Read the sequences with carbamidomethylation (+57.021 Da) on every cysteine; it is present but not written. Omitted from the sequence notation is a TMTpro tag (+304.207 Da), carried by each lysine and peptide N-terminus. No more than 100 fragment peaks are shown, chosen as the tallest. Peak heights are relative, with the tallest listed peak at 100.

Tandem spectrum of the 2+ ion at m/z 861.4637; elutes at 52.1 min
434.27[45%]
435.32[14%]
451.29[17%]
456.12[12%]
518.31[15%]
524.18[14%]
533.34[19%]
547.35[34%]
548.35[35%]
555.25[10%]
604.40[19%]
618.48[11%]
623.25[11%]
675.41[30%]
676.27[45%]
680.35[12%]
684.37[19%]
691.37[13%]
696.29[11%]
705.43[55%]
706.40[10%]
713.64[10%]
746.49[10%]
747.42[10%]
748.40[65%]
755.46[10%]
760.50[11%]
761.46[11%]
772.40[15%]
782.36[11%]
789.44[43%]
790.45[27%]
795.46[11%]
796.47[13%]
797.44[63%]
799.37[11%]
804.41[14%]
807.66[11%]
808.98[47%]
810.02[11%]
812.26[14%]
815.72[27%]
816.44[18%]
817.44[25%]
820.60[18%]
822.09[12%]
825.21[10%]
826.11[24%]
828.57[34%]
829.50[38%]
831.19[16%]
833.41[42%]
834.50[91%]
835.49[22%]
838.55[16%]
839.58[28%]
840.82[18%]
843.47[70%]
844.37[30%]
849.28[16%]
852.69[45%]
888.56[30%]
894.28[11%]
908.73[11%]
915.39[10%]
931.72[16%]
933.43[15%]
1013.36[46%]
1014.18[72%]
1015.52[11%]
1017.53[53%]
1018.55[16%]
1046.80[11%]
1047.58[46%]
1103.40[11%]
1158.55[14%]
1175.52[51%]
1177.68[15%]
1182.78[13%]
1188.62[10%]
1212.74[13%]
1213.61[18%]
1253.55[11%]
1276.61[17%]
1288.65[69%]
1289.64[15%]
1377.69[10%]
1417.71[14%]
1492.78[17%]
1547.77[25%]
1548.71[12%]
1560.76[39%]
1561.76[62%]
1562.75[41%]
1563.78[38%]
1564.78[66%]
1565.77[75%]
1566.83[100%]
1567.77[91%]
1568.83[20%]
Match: ELQNVECVTAVR [very strong, 99%]
PTMs: only the fixed ones; Formula: C66[13C]7H125N19[15N]2O24S; Calculated mass: 1720.9103 Da; Precursor error: +1.5 ppm; Share of listed intensity explained: 33%; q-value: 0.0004; Organism: Homo sapiens; Observed mass: 1720.913 Da
Labelled peaks:
705.43: y(6)
834.50: y(7) +E
933.43: y(8) +V
1047.58: y(9) +N
1175.52: y(10) +Q
1288.65: y(11) +L
434.27: b(1) +E
547.35: b(2) +L
675.41: b(3) +Q
789.44: b(4) +N
888.56: b(5) +V
1017.53: b(6) +E
1177.68: b(7) +C
1276.61: b(8) +V
1377.69: b(9) +T
1547.77: b(11) +AV
816.44: y(7)-H2O
817.44: y(7)-NH3
1158.55: y(10)-NH3
772.40: b(4)-NH3
761.46: a(4)
852.69: precursor-H2O++
435.32: b(1) isotope
706.40: y(6) isotope
790.45: b(4) isotope
835.49: y(7) isotope
1018.55: b(6) isotope
1289.64: y(11) isotope
1548.71: b(11) isotope

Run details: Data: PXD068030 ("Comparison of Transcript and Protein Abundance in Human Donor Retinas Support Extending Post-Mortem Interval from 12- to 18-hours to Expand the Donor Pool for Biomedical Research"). The analysed material came from Homo sapiens. Experimental condition: material: retina (macular punch inferior to fovea); mixed in multiplex: post-mortem interval 12 h and 18 h, 7 donors; fraction: high pH fraction 20% acetonitrile. Digestion was done with trypsin. The peptide ions were fragmented by CID; the mass spectrometer was Orbitrap Eclipse. Fragment tolerance: 0.5 m/z.